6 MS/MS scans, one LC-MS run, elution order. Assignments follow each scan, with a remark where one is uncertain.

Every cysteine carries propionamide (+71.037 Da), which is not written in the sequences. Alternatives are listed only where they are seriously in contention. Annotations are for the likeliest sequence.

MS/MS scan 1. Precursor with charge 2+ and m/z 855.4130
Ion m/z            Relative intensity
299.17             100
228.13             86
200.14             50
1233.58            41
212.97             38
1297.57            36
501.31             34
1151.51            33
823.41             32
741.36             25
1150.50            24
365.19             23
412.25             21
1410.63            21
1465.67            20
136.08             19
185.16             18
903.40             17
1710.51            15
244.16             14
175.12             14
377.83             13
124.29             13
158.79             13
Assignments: y2 +PK (244.16), y4 +TR (501.31), y9 (1150.50), y10 +F (1297.57), y11 +L (1410.63), y12²⁺ +A (741.36), b2 +NL (228.13), b3 +A (299.17), b4 +L (412.25), b12 (1465.67), y10-CH4SO (1233.58), a2 (200.14), y9 13C (1151.51)
Proposed sequence: NLALFEEEM(+15.99)DTRPK at M+1, probability 90%
PTMs: oxidation on M9; Order not shown by the fragments: N1-L2, E6-D10, T11-R12, P13-K14

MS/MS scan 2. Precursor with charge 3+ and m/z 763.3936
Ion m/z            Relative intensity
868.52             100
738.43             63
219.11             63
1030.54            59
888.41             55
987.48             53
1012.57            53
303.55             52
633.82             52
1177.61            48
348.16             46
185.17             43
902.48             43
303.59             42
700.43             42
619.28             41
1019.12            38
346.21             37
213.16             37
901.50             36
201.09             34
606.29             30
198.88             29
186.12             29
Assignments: y3 +AQK (346.21), y6 +QLL (700.43), y8 +PA (868.52), y10 +GS (1012.57), b2 +VL (213.16), b8 (888.41), b9 +V (987.48), a2 (185.17)
Proposed sequence: VLVM(+15.99)DEGQVAESGSPAQLLAQK at M+2, probability 90%
PTMs: oxidation on M4; Order not shown by the fragments: V1-L2, V3-Q8, A10-S12, G13-S14, P15-A16, Q17-L19, A20-K22

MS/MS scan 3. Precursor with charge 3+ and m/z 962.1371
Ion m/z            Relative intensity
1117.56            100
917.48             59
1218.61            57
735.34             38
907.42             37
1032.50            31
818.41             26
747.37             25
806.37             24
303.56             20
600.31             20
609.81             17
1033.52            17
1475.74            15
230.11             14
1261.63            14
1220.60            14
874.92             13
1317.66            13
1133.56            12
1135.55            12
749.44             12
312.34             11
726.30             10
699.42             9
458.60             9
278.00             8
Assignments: y8 (735.34), y9 +A (806.37), y10 +T (907.42), y12 +PL (1117.56), y13 +T (1218.61), y13²⁺ (609.81), y14 +V (1317.66), y16 +GT (1475.74), b5 (600.31), b6 +F (747.37), b7 +A (818.41), b8 +V (917.48), b9 +D (1032.50), b10 +T (1133.56), b11 +Q (1261.63), b16-H2O²⁺ (874.92), int. TQ (230.11)
Proposed sequence: SRQDLFAVDTQM(+15.99)GTVTPLTAGGSGGSWK at M+1, probability 99%
PTMs: oxidation on M12; Order not shown by the fragments: S1-L5, G13-T14, P17-L18, G21-K28

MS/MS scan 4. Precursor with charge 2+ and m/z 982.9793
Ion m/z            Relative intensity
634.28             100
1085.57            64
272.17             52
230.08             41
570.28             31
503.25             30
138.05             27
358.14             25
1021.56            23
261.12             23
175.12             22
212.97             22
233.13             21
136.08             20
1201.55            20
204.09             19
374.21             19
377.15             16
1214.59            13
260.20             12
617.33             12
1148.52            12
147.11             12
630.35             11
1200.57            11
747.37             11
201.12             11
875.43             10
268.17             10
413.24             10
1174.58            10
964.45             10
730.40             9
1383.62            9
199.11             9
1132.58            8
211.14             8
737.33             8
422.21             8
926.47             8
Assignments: y1 +K (147.11), y3 +M(+15.99)Q (422.21), y5 +PD (634.28), y6 +I (747.37), y8 +GA (875.43), y10 +PL (1085.57), b2 +DN (230.08), b3 +F (377.15), y5-CH4SO (570.28), y10-CH4SO (1021.56), int. PLG (268.17), int. PYL (374.21), int. PYLE (503.25), immonium Y (136.08)
Proposed sequence: DNFPYLEPLGAIPDM(+15.99)QK at M+1, probability 99%
PTMs: oxidation on M15; Order not shown by the fragments: D1-N2, P4-E7, P8-L9, G10-A11, P13-D14, M15-Q16

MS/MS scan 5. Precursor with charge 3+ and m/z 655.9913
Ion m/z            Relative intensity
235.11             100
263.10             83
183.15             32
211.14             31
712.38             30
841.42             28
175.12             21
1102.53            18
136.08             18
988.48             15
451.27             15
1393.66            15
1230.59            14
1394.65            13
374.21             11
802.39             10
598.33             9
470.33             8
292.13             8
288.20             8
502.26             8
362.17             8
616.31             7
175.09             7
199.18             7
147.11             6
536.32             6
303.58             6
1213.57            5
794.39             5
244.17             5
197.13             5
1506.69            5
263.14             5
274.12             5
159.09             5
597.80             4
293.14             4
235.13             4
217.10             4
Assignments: y1 +R (175.12), y2 +I (288.20), y3 +Y (451.27), y4 +F (598.33), y5 +N (712.38), y6 +E (841.42), y7 +F (988.48), y8 +N (1102.53), y9 +Q (1230.59), y10 +Y (1393.66), y12²⁺ +PL (802.39), b2 +DF (263.10), b3 +V (362.17), y9-NH3 (1213.57), a2 (235.11), int. PL-CO (183.15), int. VP (197.13), int. PL (211.14), int. YQ (292.13), int. PLY (374.21), int. PLYQ (502.26), immonium Y (136.08)
Proposed sequence: DFVPLYQNFENFYIR at M+1, probability 99%
PTMs: none; Order not shown by the fragments: D1-F2, P4-L5

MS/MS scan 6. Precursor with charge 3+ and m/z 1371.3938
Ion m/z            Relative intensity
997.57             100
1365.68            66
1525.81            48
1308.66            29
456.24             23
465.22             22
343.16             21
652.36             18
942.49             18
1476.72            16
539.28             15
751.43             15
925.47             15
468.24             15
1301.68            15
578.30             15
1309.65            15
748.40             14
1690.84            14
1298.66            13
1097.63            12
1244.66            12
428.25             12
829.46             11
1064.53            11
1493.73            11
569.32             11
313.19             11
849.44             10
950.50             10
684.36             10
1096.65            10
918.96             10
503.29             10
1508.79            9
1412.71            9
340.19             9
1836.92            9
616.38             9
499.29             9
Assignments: y4 (465.22), y5 +L (578.30), y7 +GL (748.40), y8 +T (849.44), y9 +T (950.50), y10 +N (1064.53), y12 +PF (1308.66), y13 +G (1365.68), y14 +Q (1493.73), b9 (942.49), b14 (1525.81), y12-CH4SO (1244.66), y13-CH4SO (1301.68), y14-NH3 (1476.72), y16-NH3 (1690.84), b9-NH3 (925.47), b14-NH3 (1508.79), int. PEI (340.19), int. ENV (343.16), int. PEIQ (468.24), int. PEIQA (539.28)
Proposed sequence: INPLFTGQALQENVPEIQALVQTLQGPFNTTGLLNM(+15.99)GK at M+1, probability 80% or INPLFTGQALQENVPEIQALVQ(+0.98)TLQGPFNTTGLLNM(+15.99)GK, probability 5%
Either deamidation, or the instrument picked a heavier isotope.

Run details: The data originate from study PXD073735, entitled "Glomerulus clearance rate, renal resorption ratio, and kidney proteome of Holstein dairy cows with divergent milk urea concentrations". The sample derives from Bos taurus. Sample details: strain: German Holstein; material: kidney cortex and medulla; medium: total mixed ration, 15% crude protein. The proteins had been digested by trypsin. Spectrometer: Q Exactive HF.